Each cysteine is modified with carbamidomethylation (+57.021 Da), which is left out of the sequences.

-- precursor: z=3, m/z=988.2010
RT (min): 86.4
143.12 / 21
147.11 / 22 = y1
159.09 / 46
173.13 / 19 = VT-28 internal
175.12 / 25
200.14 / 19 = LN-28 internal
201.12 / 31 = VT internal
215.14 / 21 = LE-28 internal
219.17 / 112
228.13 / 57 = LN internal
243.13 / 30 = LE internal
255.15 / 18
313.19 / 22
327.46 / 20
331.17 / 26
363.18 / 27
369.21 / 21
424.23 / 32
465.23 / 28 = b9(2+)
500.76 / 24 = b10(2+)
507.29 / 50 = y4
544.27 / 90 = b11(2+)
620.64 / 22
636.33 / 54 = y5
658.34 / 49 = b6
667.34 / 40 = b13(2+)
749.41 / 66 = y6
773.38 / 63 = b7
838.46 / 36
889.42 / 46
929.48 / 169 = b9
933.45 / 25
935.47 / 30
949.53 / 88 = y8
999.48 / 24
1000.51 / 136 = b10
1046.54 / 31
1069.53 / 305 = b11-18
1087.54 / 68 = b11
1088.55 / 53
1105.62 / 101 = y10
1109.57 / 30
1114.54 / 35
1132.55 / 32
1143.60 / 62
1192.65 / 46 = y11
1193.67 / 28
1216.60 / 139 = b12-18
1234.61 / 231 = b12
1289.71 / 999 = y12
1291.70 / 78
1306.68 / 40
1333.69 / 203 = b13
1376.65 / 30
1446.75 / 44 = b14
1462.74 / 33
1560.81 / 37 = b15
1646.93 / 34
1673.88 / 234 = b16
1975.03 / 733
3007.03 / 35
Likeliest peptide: SVTRVDDGVASFVLNLPSGVTVLEFNVK (almost certain, 99%)
Modified residues: none
Calculated mass: 2961.5811 Da
Precursor mass error: +0.0 ppm
Matched intensity: 66%
Bond coverage: 17 of 27
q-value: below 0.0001
Species: Homo sapiens
Precursor neutral mass: 2961.581 Da

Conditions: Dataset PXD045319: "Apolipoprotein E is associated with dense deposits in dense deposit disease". The sample analysed here came from Homo sapiens. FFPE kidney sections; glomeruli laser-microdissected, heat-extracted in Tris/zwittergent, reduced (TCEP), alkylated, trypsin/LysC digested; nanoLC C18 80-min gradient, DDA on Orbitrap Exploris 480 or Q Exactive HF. Protein cleavage by trypsin.